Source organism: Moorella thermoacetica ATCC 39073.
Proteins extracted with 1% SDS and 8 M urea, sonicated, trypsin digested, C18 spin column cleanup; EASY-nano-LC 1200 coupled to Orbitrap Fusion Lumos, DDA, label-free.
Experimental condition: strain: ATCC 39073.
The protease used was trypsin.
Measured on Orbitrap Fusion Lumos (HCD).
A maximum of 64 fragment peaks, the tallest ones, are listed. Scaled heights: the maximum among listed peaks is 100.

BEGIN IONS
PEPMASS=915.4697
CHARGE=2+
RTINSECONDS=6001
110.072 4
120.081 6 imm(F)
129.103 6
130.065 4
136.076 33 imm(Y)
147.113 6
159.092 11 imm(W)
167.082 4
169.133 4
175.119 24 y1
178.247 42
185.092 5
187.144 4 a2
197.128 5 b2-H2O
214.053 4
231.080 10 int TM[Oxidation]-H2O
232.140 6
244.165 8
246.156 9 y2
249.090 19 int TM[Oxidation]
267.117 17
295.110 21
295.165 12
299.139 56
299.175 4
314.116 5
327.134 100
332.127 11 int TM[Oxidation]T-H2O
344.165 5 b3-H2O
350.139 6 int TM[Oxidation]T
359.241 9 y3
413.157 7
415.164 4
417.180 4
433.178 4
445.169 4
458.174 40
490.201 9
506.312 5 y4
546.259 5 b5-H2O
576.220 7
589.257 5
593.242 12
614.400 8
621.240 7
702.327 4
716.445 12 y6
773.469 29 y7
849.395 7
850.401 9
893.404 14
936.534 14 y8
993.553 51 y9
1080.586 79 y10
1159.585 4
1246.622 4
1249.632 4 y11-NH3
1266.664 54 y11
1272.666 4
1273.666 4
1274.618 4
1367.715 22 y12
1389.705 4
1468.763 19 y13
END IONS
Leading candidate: LTM[Oxidation]TTWSGYGPLFLAR [near certain, 99%]
Monoisotopic mass: 1828.9182 Da
Mass error: +3.6 ppm
Explained intensity: 48%
Backbone bonds with an ion: 12 of 15
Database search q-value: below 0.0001